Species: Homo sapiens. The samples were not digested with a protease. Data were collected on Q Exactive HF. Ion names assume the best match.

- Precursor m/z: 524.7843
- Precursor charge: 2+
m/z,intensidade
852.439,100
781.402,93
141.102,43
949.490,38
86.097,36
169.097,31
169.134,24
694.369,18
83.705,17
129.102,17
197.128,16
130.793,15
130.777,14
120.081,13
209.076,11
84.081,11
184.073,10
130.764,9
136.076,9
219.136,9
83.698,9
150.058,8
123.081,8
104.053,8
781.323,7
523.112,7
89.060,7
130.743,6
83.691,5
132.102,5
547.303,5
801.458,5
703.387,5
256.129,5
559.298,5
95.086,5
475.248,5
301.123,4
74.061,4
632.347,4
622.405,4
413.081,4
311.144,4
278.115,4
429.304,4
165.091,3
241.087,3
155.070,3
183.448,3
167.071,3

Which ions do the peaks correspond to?
150.06,y1 +M
278.12,y2 +Q
547.30,y4 +RL
694.37,y5 +F
781.40,y6 +S
852.44,y7 +A
949.49,y8 +P
475.25,y8^2
197.13,b2 +VP
169.13,a2
141.10,PA-CO internal
169.10,PA internal
256.13,PAS internal
559.30,PASFR internal
86.10,imm. L/I
104.05,imm. M
120.08,imm. F

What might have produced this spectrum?
VPASFRLQM, very high, 99%

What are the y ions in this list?
y1, y2, y4, y5, y6, y7 and y8.

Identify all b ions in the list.
b2.

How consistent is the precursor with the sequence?
Calculated m/z 524.7840 implies an error of +0.5 ppm.

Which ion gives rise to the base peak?
The ion observed at m/z 852.439 is y7. It represents the last 7 residues (ASFRLQM), charge 1+.